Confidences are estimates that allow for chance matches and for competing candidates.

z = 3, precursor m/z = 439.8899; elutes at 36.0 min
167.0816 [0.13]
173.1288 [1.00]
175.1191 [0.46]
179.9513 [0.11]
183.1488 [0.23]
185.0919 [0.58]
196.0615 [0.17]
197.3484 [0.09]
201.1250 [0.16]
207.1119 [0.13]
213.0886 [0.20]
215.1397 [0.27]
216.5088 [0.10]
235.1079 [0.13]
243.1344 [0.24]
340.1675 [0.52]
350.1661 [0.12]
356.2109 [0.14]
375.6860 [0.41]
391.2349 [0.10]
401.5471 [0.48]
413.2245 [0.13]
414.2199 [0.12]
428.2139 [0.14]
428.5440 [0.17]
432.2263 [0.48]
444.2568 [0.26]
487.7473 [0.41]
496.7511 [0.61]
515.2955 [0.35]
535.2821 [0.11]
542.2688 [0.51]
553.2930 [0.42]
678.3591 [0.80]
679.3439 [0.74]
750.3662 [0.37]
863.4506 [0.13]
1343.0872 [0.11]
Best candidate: DPIELAHETHR
Confidence: 0.99
Mods: none
Elemental formula: C56H88N18O19
Precursor error: +0.4 ppm
Intensity explained: 53%
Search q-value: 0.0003
Taxon: Ramazzottius varieornatus
Observed mass: 1316.648 Da
Order not fixed by the main ion series: T9-H10
Identified fragments:
| m/z | ion |
|---|---|
| 175.1191 | y1 |
| 185.0919 | a2 |
| 213.0886 | b2 |
| 215.1397 | int(IE-CO) |
| 243.1344 | int(IE) |
| 340.1675 | y5(2+) |
| 375.6860 | y6(2+) |
| 401.5471 | y10(3+) |
| 413.2245 | y3 |
| 432.2263 | y7(2+) |
| 487.7473 | y8-H2O(2+) |
| 496.7511 | y8(2+) |
| 542.2688 | y4 |
| 553.2930 | y9(2+) |
| 750.3662 | y6 |
| 863.4506 | y7 |

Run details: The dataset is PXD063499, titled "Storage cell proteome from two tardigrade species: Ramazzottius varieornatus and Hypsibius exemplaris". Organisms in this study: Ramazzottius varieornatus and Hypsibius exemplaris. Experimental condition: material: storage cells; treatment: starved 48 h. The protein sample was treated with trypsin for digestion. Which instrument and fragmentation? Orbitrap Exploris 480 and HCD.